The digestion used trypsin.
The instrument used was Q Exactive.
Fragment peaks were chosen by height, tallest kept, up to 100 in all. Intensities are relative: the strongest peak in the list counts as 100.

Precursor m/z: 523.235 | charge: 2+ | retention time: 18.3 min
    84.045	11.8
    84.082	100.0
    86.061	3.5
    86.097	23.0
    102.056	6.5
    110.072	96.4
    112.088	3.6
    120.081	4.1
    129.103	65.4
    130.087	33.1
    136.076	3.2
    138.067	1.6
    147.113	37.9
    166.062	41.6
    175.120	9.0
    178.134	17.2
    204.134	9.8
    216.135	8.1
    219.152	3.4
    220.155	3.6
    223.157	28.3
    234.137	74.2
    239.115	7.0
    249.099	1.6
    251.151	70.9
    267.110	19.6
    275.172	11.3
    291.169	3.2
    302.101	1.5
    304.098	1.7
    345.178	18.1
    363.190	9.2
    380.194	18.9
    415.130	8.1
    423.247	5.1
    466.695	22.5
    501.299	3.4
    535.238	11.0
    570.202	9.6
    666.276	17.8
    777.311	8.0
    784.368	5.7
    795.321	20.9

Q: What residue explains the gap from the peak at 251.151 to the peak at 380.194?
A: Here the gap is 129.043, a match for glutamate (E) with its residue mass of 129.043.

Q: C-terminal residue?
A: Residue: lysine (K).

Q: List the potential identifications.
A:
* LHEMGDESK (confidence 99%)

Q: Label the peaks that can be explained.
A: E-H2O immonium = 84.045 | K-NH3 immonium = 84.082 | L/I immonium = 86.097 | E immonium = 102.056 | H immonium = 110.072 | y1-H2O = 129.103 | y1-NH3 = 130.087 | y1 = 147.113 | y2-H2O = 216.135 | a2 = 223.157 | int HE-CO = 239.115 | int HE-H2O = 249.099 | b2 = 251.151 | int HE = 267.110 | int GDE = 302.101 | int MGD = 304.098 | y3-H2O = 345.178 | y3 = 363.190 | b3 = 380.194 | y8++ = 466.695 | y5 = 535.238 | y6 = 666.276 | y7-H2O = 777.311 | y7 = 795.321

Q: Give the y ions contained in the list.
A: y1, y3, y5, y6, y7 and y8.

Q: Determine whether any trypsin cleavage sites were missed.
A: No.